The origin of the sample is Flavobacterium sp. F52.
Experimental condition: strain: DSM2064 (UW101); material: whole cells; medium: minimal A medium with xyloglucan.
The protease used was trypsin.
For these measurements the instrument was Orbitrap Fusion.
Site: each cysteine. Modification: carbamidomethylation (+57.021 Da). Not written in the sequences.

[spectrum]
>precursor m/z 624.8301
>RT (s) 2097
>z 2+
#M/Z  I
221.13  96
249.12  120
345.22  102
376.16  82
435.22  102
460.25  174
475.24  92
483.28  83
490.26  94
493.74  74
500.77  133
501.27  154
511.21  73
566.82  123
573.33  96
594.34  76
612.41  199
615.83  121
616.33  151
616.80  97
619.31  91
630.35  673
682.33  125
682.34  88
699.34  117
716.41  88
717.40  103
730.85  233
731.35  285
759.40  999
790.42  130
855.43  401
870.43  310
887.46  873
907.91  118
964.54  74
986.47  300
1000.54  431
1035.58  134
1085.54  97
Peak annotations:
345.22  y3 +AVR
460.25  y4 +D
573.33  y5 +L
630.35  y6 +G
759.40  y7 +E
887.46  y8 +Q
1000.54  y9 +I
500.77  y9^2+
249.12  b2 +FT
490.26  b4 +IQ
619.31  b5 +E
870.43  y8-NH3
435.22  y8-H2O^2+
221.13  a2
615.83  p-H2O^2+
501.27  y9^2+ isotope
616.33  p-H2O^2+ isotope
Best match: FTIQEGLDAVR 99%
Mods: none
Formula: C55H89N15O18
Calculated mass: 1247.6510 Da
Precursor error: -4.3 ppm
Backbone bonds with an ion: 7 of 10
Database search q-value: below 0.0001
Precursor neutral mass: 1247.646 Da